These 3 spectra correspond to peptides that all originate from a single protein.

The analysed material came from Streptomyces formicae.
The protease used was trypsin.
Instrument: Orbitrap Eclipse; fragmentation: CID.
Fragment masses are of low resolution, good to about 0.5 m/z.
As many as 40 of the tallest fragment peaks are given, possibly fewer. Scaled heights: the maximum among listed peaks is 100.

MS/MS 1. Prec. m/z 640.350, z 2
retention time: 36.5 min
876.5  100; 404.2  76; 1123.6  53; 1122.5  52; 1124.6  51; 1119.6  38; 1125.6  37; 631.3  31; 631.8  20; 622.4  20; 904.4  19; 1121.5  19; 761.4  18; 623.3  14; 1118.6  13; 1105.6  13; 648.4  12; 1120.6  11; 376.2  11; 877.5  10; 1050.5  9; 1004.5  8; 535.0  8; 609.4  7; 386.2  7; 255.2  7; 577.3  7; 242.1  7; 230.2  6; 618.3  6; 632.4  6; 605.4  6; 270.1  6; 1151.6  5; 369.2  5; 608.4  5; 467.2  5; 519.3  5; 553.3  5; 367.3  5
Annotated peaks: b6 = 876.5, y3 = 404.2, parent-H2O 2+ = 631.3, y8 = 904.4, b5 = 761.4, b8 = 1105.6, b4 = 648.4, b1 = 376.2, b6 M+1 = 877.5, b7 = 1004.5, y3-H2O = 386.2, b3 = 577.3, y4 = 519.3
Peptide candidates:
#1 [TMTpro]-ASNAIDQTR (0.99)

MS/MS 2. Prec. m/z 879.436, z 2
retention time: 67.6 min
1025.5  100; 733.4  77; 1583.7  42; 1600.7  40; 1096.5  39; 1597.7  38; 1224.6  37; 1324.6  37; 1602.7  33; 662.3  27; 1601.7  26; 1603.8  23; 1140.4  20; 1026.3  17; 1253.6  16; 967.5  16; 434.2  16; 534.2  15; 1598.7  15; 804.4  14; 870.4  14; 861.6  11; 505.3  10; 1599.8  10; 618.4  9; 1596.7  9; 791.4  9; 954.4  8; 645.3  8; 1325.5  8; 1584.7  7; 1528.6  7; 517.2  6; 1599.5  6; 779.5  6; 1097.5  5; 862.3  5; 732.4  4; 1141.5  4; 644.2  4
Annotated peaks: y8 = 1025.5, b4 = 733.4, b11 = 1583.7, b7 = 1096.5, b8 = 1224.6, y11 = 1324.6, y5 = 662.3, y9 = 1140.4, y8 M+1 = 1026.3, y10 = 1253.6, b6 = 967.5, b1 = 434.2, y4 = 534.2, b5 = 804.4, parent-H2O 2+ = 870.4, b2 = 505.3, b3 = 618.4, y6 = 791.4, y7 = 954.4, y5-NH3 = 645.3, y11 M+1 = 1325.5, b11 M+1 = 1584.7, y4-NH3 = 517.2, b7 M+1 = 1097.5, y9 M+1 = 1141.5, y5-H2O = 644.2
Peptide candidates:
#1 [TMTpro]-EALDAYEQPFDR (0.99)

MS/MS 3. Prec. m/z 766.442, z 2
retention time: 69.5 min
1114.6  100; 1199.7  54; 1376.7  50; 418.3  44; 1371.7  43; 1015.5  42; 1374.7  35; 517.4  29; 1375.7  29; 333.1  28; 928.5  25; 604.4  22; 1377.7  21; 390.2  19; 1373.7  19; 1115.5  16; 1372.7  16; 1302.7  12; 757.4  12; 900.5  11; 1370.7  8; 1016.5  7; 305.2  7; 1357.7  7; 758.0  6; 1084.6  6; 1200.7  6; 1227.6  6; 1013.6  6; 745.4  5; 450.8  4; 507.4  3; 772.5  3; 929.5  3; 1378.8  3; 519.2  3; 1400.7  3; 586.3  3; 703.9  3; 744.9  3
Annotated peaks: y11 = 1114.6, b9 = 1199.7, b1 = 418.3, y10 = 1015.5, b2 = 517.4, y3 = 333.1, y9 = 928.5, b3 = 604.4, a1 = 390.2, y11 M+1 = 1115.5, parent-H2O 2+ = 757.4, b6 = 900.5, y10 M+1 = 1016.5, b11 = 1357.7, b8 = 1084.6, b9 M+1 = 1200.7, b7 = 1013.6, b5 = 772.5, y9 M+1 = 929.5, y5 = 519.2, b3-H2O = 586.3
Peptide candidates:
#1 [TMTpro]-IVSPAQLADSAR (0.99)

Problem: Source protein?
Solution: Putative DNA-binding protein (KY5_1438c, A0A291Q4M8).

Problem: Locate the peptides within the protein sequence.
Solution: ASNAIDQTR (2-10), IVSPAQLADSAR (293-304), EALDAYEQPFDR (309-320).

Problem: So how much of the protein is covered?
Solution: Covered residues: 33/328 (10%).